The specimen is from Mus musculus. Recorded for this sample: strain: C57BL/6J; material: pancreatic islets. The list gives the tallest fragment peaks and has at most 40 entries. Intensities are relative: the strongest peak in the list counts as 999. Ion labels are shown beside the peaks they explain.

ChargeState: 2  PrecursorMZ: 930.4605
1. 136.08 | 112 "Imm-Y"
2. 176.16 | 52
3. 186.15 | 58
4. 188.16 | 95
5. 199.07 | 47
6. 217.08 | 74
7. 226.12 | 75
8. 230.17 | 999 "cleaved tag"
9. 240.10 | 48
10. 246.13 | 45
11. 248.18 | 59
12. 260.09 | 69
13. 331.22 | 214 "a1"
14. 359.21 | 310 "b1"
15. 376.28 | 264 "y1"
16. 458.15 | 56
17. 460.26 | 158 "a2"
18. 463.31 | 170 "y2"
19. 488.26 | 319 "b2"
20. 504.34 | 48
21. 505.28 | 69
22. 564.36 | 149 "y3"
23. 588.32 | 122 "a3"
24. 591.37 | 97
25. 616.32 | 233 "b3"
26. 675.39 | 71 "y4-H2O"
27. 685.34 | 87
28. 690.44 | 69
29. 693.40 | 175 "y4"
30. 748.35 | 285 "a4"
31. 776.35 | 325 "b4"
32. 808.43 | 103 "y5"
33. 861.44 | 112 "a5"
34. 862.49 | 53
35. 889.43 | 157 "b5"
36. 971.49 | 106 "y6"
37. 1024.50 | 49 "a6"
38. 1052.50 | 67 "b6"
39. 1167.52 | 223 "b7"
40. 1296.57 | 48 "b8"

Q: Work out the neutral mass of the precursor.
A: The calculation (m/z − 1.00728) × 2 returns 1858.906 Da.

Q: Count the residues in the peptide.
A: Residue count: 11.

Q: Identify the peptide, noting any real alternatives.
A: [+229.1629]-EEQC[+57.0215]LYN[+0.9840]ETSK[+229.1629]
Conf.: 99%

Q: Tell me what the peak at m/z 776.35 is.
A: The signal at m/z 776.35 is annotated b4: the first 4 residues (EEQC), charge 1+.

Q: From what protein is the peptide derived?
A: Mucin-4 (Muc4, Q8JZM8), residues 3096 to 3106.

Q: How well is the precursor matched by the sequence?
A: The deviation from the calculated m/z of 930.4585 is +2.2 ppm.